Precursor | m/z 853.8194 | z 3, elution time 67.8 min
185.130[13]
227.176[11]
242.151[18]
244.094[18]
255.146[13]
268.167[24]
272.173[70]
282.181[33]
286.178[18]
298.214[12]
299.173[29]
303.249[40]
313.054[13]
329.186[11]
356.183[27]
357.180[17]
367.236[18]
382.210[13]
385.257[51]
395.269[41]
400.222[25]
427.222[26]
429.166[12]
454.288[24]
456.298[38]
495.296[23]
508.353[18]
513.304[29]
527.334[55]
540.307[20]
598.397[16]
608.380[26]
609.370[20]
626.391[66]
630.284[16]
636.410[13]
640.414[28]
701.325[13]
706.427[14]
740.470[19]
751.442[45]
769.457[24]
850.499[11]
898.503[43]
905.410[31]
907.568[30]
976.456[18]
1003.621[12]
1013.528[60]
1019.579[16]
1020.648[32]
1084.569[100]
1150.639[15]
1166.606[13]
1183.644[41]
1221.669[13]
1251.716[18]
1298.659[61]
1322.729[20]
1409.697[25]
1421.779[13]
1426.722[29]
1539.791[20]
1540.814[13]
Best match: K(prop)NTILPK(prop)ILQDVADEEIAALPR
How sure: 50%
Other possibilities: (prop)-KNTILPK(prop)ILQDVADEEIAALPR - 35%
Protein match: Small ribosomal subunit protein uS14m (MRPS14, O60783)
Neutral mass: 2558.436 Da
Identified fragments for the first candidate:
185.130[13] (int IA)
227.176[11] (int IL)
242.151[18] (int LQ)
244.094[18] (int QD)
255.146[13] (y2-NH3)
268.167[24] (?)
272.173[70] (y2)
282.181[33] (int PK(prop))
286.178[18] (?)
298.214[12] (int K(prop)I)
299.173[29] (b2)
303.249[40] (?)
313.054[13] (?)
329.186[11] (?)
356.183[27] (?)
357.180[17] (int LQD)
367.236[18] (?)
382.210[13] (b3-H2O)
385.257[51] (y3)
395.269[41] (int LPK(prop))
400.222[25] (b3)
427.222[26] (?)
429.166[12] (?)
454.288[24] (b7 2+)
456.298[38] (y4)
495.296[23] (b4-H2O)
508.353[18] (int ILPK(prop))
513.304[29] (b4)
527.334[55] (y5)
540.307[20] (?)
598.397[16] (a5)
608.380[26] (b5-H2O)
609.370[20] (b5-NH3)
626.391[66] (b5)
630.284[16] (?)
636.410[13] (int PK(prop)ILQ)
640.414[28] (y6)
701.325[13] (?)
706.427[14] (b6-NH3)
740.470[19] (?)
751.442[45] (y7-H2O)
769.457[24] (y7)
850.499[11] (?)
898.503[43] (y8)
905.410[31] (?)
907.568[30] (b7)
976.456[18] (?)
1003.621[12] (b8-NH3)
1013.528[60] (y9)
1019.579[16] (?)
1020.648[32] (b8)
1084.569[100] (y10)
1150.639[15] (?)
1166.606[13] (y11-NH3)
1183.644[41] (y11)
1221.669[13] (?)
1251.716[18] (?)
1298.659[61] (y12)
1322.729[20] (?)
1409.697[25] (y13-NH3)
1421.779[13] (?)
1426.722[29] (y13)
1539.791[20] (y14)
1540.814[13] (?)

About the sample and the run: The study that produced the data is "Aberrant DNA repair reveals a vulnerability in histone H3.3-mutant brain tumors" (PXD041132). The biological material was derived from Homo sapiens. Experimental condition: strain: U2OS; material: cells (histone gel bands from total extract). Enzymatic digestion was performed using trypsin. The spectra come from Q Exactive HF, and fragmentation was by HCD.